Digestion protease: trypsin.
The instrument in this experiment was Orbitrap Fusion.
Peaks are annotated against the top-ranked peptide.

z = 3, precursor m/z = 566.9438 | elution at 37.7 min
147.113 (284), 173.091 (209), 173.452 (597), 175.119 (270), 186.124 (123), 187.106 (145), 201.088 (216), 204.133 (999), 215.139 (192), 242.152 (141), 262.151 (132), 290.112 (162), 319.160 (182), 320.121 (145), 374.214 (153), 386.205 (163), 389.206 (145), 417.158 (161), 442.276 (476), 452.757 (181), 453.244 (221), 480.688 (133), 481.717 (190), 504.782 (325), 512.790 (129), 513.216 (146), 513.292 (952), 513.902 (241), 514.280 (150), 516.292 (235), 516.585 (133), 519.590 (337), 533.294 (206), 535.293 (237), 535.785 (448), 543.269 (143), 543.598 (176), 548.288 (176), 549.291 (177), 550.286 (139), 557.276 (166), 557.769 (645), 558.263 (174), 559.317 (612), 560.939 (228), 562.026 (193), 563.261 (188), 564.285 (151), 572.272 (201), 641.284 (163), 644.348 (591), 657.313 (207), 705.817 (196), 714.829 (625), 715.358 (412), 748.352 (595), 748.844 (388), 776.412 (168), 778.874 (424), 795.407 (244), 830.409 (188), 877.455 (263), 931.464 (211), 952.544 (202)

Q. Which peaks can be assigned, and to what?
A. 147.113: y1, 186.124: y2-18, 187.106: y2-17, 204.133: y2, 319.160: y3, 386.205: b4, 533.294: y5, 560.939: p-18(3+), 564.285: y10(2+), 572.272: b6, 641.284: b7-18, 657.313: y12(2+), 705.817: y13-18(2+), 714.829: y13(2+), 748.352: b14(2+), 776.412: y7, 778.874: y14(2+), 877.455: y8

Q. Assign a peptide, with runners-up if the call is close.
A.
#1 AAKDGESYTDKTIN(deam)GK (0.99)

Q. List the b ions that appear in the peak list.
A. b4, b6 and b14.

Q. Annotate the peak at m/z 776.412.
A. The peak at m/z 776.412 comes from y7, that is, the last 7 residues (DKTINGK), charge 1+.